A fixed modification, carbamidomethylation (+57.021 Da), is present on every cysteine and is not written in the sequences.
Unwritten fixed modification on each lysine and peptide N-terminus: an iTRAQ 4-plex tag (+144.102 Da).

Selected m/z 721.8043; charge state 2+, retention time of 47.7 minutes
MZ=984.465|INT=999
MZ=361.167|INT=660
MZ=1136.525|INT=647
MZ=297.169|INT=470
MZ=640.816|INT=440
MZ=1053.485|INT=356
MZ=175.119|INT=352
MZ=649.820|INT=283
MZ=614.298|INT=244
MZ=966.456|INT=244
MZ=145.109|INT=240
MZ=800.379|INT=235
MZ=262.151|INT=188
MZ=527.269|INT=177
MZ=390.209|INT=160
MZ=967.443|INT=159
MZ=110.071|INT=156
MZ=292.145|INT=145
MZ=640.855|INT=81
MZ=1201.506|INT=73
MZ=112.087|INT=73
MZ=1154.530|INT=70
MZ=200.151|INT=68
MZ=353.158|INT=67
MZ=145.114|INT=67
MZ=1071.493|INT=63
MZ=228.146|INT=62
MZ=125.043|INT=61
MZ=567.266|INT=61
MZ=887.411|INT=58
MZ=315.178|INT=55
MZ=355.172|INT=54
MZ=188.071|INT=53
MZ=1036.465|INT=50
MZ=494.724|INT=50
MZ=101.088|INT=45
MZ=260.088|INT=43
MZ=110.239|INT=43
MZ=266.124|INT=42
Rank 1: M(ox)S(ph)PSWSHQSR [99%]
Formula: C54[13C]3H88N18[15N]O21PS
Calculated monoisotopic mass: 1441.5931 Da
Share of listed intensity explained: 62%
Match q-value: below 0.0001
Protein: Radial spoke head protein 4 homolog A (Rsph4a, Q8BYM7)
Taxon: Mus musculus
Measured neutral mass: 1441.594 Da
Residues whose order the peaks leave open: none
Matched peaks:
* 110.071 = imm H
* 112.087 = imm R-NH3
* 145.109 = cleaved tag
* 175.119 = y(1)
* 262.151 = y(2)
* 266.124 = internal-HQ
* 292.145 = b(1)
* 353.158 = internal-SHQ
* 361.167 = b(2)-H3PO4
* 390.209 = y(3)
* 527.269 = y(4)
* 614.298 = y(5)
* 800.379 = y(6)
* 887.411 = y(7)
* 966.456 = y(8)-H2O
* 967.443 = y(8)-NH3
* 984.465 = y(8)
* 1053.485 = y(9)-H3PO4

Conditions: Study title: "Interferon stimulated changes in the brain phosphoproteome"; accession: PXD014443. The sample was sourced from Mus musculus. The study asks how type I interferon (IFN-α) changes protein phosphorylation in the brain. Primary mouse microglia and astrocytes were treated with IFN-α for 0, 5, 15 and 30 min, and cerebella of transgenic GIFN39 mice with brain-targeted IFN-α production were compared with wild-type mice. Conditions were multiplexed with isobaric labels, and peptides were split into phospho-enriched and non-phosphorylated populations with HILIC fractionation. The sample: material: primary astrocytes; extract: singly phosphorylated peptides; fraction: 2. The protein sample was treated with trypsin for digestion. The data come from Q Exactive.